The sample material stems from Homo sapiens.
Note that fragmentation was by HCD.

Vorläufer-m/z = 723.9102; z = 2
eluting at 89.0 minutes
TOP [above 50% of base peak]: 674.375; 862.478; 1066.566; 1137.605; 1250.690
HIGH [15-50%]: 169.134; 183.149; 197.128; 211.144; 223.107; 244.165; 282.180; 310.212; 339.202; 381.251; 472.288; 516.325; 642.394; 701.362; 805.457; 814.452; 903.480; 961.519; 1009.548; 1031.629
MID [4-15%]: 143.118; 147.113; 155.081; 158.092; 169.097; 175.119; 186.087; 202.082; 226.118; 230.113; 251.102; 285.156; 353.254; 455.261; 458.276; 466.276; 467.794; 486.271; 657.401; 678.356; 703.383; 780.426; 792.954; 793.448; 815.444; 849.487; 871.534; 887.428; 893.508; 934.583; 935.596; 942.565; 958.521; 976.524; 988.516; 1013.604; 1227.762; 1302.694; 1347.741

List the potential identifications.
VPLAGFGYGLPISR
Confidence in the match: 99%

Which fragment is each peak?
- y1 +R, 175.119
- y4 +PIS, 472.288
- y6 +GL, 642.394
- y7 +Y, 805.457
- y8 +G, 862.478
- y9 +F, 1009.548
- y10 +G, 1066.566
- y11 +A, 1137.605
- y12 +L, 1250.690
- y13 +P, 1347.741
- y13^2, 674.375
- b2 +VP, 197.128
- b3 +L, 310.212
- b4 +A, 381.251
- y1-17, 158.092
- y4-17, 455.261
- a2, 169.134
- a4, 353.254
- PL-28 internal, 183.149
- PL internal, 211.144
- PLA internal, 282.180
- PLAG internal, 339.202
- PLAGF internal, 486.271

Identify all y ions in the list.
y1, y4, y6, y7, y8, y9, y10, y11, y12 and y13.

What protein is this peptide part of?
[Pyruvate dehydrogenase (acetyl-transferring)] kinase isozyme 1, mitochondrial (PDK1, Q15118), residues 350 to 363.

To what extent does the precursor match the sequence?
Theory gives m/z 723.9088; the error is then +1.9 ppm.